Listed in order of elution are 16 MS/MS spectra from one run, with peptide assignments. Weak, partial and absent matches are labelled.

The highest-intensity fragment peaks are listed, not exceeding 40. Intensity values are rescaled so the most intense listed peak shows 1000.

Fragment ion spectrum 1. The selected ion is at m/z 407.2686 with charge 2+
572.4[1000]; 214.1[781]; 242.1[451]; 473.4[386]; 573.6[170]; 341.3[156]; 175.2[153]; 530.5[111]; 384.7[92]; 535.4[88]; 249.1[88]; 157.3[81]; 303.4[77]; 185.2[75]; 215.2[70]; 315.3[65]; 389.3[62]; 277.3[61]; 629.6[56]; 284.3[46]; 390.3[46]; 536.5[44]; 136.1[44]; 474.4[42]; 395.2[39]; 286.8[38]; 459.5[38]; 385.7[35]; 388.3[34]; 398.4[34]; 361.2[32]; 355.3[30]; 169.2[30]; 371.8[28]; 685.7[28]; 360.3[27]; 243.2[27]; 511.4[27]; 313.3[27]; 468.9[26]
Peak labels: none
First choice: no confident match

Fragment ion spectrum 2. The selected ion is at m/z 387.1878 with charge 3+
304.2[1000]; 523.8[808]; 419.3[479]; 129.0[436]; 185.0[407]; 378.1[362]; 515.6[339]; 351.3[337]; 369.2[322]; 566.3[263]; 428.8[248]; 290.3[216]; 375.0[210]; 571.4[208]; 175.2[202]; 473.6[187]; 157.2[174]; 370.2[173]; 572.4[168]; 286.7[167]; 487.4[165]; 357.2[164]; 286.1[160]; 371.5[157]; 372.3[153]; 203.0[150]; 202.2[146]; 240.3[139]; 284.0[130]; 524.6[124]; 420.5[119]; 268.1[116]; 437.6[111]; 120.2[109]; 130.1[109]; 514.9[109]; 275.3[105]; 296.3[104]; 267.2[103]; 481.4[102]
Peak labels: [(120.2, "F immonium"), (157.2, "y1-H2O"), (175.2, "y1"), (284.0, "y4^2"), (304.2, "y2"), (371.5, "b6^2"), (419.3, "y3"), (420.5, "y3 isotope"), (428.8, "b7^2"), (473.6, "y7^2"), (523.8, "y8^2"), (566.3, "y4")]
First choice: ITH[Carbamidomethyl]GQFDER
Certainty: favoured, 70%
Alternative assignments: something else (outside chance, 30%)

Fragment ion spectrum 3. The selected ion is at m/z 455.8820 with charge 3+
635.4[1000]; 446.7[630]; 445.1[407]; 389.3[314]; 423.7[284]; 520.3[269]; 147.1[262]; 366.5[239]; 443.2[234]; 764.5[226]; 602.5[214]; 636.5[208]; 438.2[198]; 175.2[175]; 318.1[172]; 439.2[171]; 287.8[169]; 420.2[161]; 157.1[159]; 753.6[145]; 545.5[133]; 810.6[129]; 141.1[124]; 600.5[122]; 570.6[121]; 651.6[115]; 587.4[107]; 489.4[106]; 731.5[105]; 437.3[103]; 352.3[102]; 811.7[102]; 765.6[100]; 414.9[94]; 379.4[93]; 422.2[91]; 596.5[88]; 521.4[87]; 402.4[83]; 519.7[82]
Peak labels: [(147.1, "y1"), (157.1, "b2-H2O"), (175.2, "b2"), (318.1, "y5^2"), (366.5, "b6^2"), (389.3, "y3"), (414.9, "b7-H2O^2"), (423.7, "b7^2"), (489.4, "b4 or b8^2"), (520.3, "y4"), (521.4, "y4 isotope"), (596.5, "y9^2"), (635.4, "y5"), (636.5, "y5 isotope"), (731.5, "b6"), (764.5, "y6"), (765.6, "y6 isotope")]
First choice: SSK[Carbamidomethyl]ELEDMNQK
Certainty: uncertain, 55%
Alternative assignments: SSKE[Carbamidomethyl]LEDMNQK (outside chance, 15%); something else (outside chance, 30%)

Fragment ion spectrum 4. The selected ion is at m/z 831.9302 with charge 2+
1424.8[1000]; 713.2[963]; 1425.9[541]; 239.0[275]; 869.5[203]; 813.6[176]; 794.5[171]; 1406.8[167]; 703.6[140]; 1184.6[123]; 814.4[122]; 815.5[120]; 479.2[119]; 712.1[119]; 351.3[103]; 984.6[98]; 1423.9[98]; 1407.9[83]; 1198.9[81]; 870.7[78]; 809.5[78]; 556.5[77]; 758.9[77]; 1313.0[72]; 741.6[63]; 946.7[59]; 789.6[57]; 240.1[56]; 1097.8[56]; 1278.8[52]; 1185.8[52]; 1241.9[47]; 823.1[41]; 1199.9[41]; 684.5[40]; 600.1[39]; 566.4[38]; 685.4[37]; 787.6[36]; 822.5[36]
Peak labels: [(239.0, "b2"), (479.2, "y3"), (566.4, "b5"), (600.1, "y9^2"), (713.2, "y11^2"), (741.6, "y5"), (758.9, "b12^2"), (794.5, "b7"), (823.1, "p-H2O^2"), (869.5, "y6"), (984.6, "y7"), (1097.8, "y8"), (1184.6, "b10"), (1198.9, "y9"), (1199.9, "y9 isotope"), (1406.8, "y11-H2O"), (1407.9, "y11-H2O isotope"), (1424.8, "y11"), (1425.9, "y11 isotope")]
First choice: THPETLDKFDK[Carbamidomethyl]FK
Certainty: uncertain, 60%
Alternative assignments: something else (uncertain, 40%)

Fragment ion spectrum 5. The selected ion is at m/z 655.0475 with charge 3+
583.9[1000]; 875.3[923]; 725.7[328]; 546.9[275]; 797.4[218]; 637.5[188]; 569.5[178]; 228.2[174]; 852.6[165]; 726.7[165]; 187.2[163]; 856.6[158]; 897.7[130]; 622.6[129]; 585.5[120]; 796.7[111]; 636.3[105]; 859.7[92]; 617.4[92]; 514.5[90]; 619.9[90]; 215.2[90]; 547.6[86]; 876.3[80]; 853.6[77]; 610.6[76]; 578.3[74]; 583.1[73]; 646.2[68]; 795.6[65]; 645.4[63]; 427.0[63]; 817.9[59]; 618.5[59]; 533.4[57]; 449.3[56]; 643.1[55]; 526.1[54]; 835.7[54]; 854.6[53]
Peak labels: none
First choice: unassigned

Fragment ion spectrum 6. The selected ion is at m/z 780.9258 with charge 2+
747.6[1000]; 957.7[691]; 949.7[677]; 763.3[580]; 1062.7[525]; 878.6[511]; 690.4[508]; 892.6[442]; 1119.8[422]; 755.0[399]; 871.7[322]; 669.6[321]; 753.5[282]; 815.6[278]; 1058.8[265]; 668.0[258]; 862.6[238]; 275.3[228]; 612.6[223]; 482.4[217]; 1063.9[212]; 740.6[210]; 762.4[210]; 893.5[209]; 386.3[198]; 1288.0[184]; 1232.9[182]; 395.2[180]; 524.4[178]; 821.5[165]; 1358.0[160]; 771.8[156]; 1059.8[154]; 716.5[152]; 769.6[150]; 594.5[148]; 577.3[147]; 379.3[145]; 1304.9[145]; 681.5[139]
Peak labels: none
First choice: no confident match

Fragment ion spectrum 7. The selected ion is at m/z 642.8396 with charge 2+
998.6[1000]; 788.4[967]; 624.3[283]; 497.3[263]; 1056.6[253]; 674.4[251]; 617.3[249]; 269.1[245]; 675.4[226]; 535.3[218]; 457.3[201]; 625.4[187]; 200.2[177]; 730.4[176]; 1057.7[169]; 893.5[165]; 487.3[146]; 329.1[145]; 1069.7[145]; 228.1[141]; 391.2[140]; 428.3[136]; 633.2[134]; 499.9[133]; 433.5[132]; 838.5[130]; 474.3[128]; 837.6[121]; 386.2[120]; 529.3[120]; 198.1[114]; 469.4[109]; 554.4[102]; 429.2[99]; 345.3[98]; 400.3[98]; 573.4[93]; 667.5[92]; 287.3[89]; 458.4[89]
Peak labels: [(198.1, "b2-H2O"), (269.1, "b3-H2O"), (287.3, "b3"), (329.1, "y3"), (400.3, "y4"), (487.3, "y5"), (497.3, "b5"), (499.9, "y10^2"), (535.3, "y11^2"), (617.3, "y6-NH3"), (788.4, "y8"), (998.6, "y10"), (1069.7, "y11")]
First choice: [Carbamidomethyl]-ASAPLPGFSAPGR
Certainty: favoured, 70%
Alternative assignments: something else (outside chance, 30%)

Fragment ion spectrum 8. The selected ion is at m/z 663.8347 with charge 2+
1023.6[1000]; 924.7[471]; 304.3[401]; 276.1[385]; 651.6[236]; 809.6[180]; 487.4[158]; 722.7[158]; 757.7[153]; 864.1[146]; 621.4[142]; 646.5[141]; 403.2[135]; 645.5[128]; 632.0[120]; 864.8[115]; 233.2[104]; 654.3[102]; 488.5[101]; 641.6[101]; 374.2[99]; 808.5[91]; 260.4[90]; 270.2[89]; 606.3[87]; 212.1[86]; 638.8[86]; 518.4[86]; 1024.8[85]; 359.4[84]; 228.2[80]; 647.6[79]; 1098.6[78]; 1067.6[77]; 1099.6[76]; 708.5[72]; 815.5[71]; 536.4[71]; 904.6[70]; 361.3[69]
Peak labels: [(260.4, "y2"), (276.1, "a2"), (304.3, "b2"), (359.4, "y3"), (403.2, "b3"), (518.4, "b4"), (651.6, "y5"), (722.7, "y6"), (809.6, "y7"), (924.7, "y8"), (1023.6, "y9"), (1024.8, "y9 isotope"), (1067.6, "b9")]
First choice: [Carbamidomethyl]-M[Oxidation]VVDSAYEVIK
Certainty: favoured, 70%
Alternative assignments: something else (outside chance, 30%)

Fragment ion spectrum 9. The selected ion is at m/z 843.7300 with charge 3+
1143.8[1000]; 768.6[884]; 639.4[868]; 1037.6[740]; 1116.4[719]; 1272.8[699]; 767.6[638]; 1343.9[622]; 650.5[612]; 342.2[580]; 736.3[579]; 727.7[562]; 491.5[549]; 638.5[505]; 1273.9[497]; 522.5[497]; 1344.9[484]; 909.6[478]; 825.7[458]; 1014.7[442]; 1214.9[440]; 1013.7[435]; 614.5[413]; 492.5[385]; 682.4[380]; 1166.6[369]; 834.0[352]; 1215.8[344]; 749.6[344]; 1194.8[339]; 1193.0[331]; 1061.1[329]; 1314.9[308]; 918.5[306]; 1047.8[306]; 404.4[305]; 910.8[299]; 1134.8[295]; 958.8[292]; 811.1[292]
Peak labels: [(522.5, "y4"), (614.5, "b6"), (639.4, "y15^3"), (650.5, "y5"), (749.6, "y6"), (909.6, "y7"), (910.8, "y7 isotope"), (1037.6, "y8"), (1061.1, "b18^2"), (1134.8, "b19^2"), (1166.6, "y9")]
First choice: LGKADETKDEQFEQC[Carbamidomethyl]VQNFNK at M+1
Certainty: favoured, 75%
Alternative assignments: LGKADETKDEQ[Deamidated]FEQC[Carbamidomethyl]VQNFNK (outside chance, 15%); something else (outside chance, 10%)
From protein: Myc box-dependent-interacting protein 1 (Bin1, O08539)

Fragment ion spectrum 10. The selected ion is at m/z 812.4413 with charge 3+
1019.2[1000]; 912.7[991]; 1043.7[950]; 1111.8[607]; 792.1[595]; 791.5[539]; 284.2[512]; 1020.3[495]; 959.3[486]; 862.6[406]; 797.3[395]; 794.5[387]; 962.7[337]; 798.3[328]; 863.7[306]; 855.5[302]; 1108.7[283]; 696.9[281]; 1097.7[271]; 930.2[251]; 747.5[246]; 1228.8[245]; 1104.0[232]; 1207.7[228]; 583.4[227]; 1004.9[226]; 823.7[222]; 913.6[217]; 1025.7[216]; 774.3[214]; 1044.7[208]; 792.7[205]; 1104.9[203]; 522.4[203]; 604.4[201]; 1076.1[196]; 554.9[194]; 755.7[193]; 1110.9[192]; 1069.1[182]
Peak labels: [(522.4, "y10^2"), (554.9, "b10^2"), (604.4, "b11^2"), (696.9, "b13^2"), (747.5, "y15-H2O^2"), (774.3, "y7"), (930.2, "b18-H2O^2"), (1025.7, "y10-H2O"), (1043.7, "y10"), (1044.7, "y10 isotope"), (1108.7, "b10"), (1207.7, "b11"), (1228.8, "y12")]
First choice: [Carbamidomethyl]-YVIHTVGPIAVGQPTASQAAELR
Certainty: outside chance, 30%
Alternative assignments: YVIH[Carbamidomethyl]TVGPIAVGQPTASQAAELR (outside chance, 5%); something else (favoured, 65%)

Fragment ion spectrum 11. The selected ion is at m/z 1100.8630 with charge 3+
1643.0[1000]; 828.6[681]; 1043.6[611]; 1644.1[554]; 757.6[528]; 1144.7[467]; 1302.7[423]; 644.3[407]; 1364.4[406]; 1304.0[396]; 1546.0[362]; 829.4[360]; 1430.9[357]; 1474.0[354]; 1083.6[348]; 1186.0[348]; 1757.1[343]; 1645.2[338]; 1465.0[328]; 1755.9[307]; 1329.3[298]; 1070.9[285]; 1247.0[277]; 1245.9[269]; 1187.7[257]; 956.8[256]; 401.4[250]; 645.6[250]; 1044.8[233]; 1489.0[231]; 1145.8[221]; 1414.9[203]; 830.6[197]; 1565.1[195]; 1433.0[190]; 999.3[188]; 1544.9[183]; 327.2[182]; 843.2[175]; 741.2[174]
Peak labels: [(401.4, "y3"), (644.3, "y5"), (757.6, "y6"), (828.6, "y7"), (829.4, "y7 isotope"), (956.8, "y8"), (999.3, "b19^2"), (1043.6, "y9"), (1144.7, "y10"), (1145.8, "y10 isotope"), (1245.9, "y11"), (1302.7, "y12"), (1364.4, "y25^2"), (1430.9, "y13"), (1544.9, "y15"), (1565.1, "y29^2"), (1643.0, "b15"), (1644.1, "b15 isotope"), (1755.9, "b16"), (1757.1, "b16 isotope")]
First choice: AVLASMDNENM[Oxidation]HTPDIGGQGTTSQAIQDIIR at M+1
Certainty: probable, 90%
Monoisotopic mass: 3298.5558 Da | From protein: Isocitrate dehydrogenase [NAD] subunit gamma 1, mitochondrial (Idh3g, P70404) | Order not fixed by the main ion series: A1-V2, L3-M6, D7-D15, Q27-D28, I29-R31

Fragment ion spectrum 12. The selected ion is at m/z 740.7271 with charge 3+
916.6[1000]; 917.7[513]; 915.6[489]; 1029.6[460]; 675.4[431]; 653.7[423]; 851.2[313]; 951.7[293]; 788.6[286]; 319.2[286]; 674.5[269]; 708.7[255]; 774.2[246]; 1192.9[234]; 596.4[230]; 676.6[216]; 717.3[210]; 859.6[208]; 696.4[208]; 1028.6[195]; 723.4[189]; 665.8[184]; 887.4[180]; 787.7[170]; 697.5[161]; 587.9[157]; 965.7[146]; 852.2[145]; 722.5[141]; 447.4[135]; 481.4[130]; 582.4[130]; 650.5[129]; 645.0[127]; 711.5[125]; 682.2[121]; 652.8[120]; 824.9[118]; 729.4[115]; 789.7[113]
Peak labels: [(319.2, "y3"), (596.4, "b11^2"), (650.5, "b6"), (652.8, "b12^2"), (675.4, "y6"), (676.6, "y6 isotope"), (717.3, "b14^2"), (788.6, "y7"), (789.7, "y7 isotope"), (851.2, "b8"), (852.2, "b8 isotope"), (859.6, "y8"), (887.4, "b17^2"), (916.6, "y9"), (917.7, "y9 isotope"), (951.7, "b18^2"), (1028.6, "b20-H2O^2"), (1029.6, "y10")]
First choice: GHLDNISNNLLIGAINIEN[Deamidated]GK
Certainty: uncertain, 60%
Alternative assignments: GHLDNISNNLLIGAIN[Deamidated]IENGK (outside chance, 25%); something else (outside chance, 15%)
From protein: Aconitate hydratase, mitochondrial (Aco2, Q99KI0)

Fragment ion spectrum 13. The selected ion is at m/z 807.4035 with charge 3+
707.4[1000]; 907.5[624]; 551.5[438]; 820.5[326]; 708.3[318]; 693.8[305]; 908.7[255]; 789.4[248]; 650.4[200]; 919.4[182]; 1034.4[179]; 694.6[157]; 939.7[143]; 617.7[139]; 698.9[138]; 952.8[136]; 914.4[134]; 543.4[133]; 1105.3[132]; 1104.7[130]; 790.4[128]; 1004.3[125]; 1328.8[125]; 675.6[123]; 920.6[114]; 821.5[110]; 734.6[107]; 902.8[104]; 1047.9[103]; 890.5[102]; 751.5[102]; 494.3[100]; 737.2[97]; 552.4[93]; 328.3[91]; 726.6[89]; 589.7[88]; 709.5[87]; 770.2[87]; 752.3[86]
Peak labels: [(328.3, "b3"), (494.3, "y4"), (543.4, "b5"), (551.5, "y5"), (552.4, "y5 isotope"), (650.4, "y6"), (693.8, "y12^2"), (707.4, "y7"), (708.3, "y7 isotope"), (751.5, "y13^2"), (820.5, "y8"), (821.5, "y8 isotope"), (890.5, "y9-NH3"), (907.5, "y9"), (908.7, "y9 isotope"), (919.4, "b8"), (920.6, "b8 isotope"), (939.7, "y16^2"), (1034.4, "b9"), (1104.7, "y19^2"), (1328.8, "b11")]
First choice: LVDSKNFDDYMK[Carbamidomethyl]SLGVGFATR
Certainty: favoured, 70%
Alternative assignments: LVDSKNFDDYM[Carbamidomethyl]KSLGVGFATR (outside chance, 5%); something else (outside chance, 25%)

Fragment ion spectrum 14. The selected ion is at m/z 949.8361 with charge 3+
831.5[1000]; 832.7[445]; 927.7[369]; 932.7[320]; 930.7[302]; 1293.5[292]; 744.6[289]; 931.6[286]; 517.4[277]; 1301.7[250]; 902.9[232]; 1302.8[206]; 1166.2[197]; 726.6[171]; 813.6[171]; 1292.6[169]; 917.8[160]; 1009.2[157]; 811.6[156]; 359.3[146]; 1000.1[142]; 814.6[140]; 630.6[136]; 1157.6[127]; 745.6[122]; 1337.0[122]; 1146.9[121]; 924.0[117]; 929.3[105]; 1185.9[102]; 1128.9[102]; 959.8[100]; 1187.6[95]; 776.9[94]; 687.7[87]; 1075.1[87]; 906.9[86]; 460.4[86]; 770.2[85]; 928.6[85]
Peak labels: [(359.3, "y3"), (460.4, "y4"), (517.4, "y5"), (630.6, "y6"), (726.6, "y7-H2O"), (744.6, "y7"), (745.6, "y7 isotope"), (813.6, "y8-H2O"), (831.5, "y8"), (832.7, "y8 isotope"), (902.9, "b17^2"), (930.7, "y9"), (959.8, "b18^2"), (1000.1, "b19-H2O^2"), (1009.2, "b19^2"), (1166.2, "b22^2"), (1185.9, "b23-H2O^2 or b12"), (1301.7, "y12 or b25^2")]
First choice: KGTITIQDTGIGMTQ[Deamidated]EELVSNLGTIAR
Certainty: uncertain, 60%
Alternative assignments: KGTITIQDTGIGMTQEELVSNLGTIAR at M+1 (outside chance, 10%); KGTITIQ[Deamidated]DTGIGMTQEELVSNLGTIAR (outside chance, 5%); something else (outside chance, 25%)

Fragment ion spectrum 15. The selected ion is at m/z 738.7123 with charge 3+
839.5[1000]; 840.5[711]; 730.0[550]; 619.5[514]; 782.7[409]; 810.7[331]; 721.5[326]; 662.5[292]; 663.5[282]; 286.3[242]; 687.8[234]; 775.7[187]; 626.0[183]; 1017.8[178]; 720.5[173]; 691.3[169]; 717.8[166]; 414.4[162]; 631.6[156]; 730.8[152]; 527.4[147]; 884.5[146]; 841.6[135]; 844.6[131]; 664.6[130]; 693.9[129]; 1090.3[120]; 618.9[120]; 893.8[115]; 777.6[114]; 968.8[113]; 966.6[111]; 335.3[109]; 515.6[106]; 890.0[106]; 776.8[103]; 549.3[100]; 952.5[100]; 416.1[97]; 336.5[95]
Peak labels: [(335.3, "y2"), (549.3, "b5"), (619.5, "y5"), (631.6, "b13^2"), (662.5, "b6"), (775.7, "b7"), (782.7, "y6"), (839.5, "y7"), (952.5, "y8")]
First choice: FKAAMLLGSVGDALGYGNIC[Carbamidomethyl]R at M+1
Certainty: probable, 90%
Monoisotopic mass: 2212.1133 Da | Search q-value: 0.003 | From protein: Inactive ADP-ribosyltransferase ARH2 (Adprhl1, Q8BGK2) | Order not fixed by the main ion series: F1-M5, G8-A13, G17-I19, C20-R21

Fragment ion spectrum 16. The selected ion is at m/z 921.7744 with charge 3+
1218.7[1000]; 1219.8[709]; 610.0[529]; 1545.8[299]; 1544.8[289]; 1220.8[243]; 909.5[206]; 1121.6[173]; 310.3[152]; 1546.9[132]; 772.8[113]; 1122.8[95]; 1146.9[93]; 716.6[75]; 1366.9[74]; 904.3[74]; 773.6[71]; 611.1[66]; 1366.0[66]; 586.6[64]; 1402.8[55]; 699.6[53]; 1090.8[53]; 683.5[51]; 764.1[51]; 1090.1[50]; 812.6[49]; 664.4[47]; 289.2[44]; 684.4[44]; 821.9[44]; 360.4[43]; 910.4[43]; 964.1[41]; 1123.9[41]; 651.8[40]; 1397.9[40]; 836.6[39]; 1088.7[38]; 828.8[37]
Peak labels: [(310.3, "y2"), (610.0, "y11^2"), (683.5, "y12^2"), (699.6, "b12^2"), (764.1, "b13-H2O^2"), (772.8, "b13^2"), (812.6, "b14-H2O^2"), (909.5, "y8"), (910.4, "y8 isotope"), (1121.6, "y10"), (1122.8, "y10 isotope"), (1218.7, "y11"), (1219.8, "y11 isotope"), (1397.9, "b12"), (1544.8, "b13"), (1545.8, "b13 isotope")]
First choice: FSKEEIDQMFAAFPPDVTGNLDYK at M+1
Certainty: favoured, 75%
Alternative assignments: something else (outside chance, 25%)

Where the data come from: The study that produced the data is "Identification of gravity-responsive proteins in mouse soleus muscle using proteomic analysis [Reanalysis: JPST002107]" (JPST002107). The sample was obtained from Mus musculus. The digestion used trypsin. MS/MS on LTQ Orbitrap Elite, fragmentation by CID. Expect fragment mass errors of up to 0.5 m/z.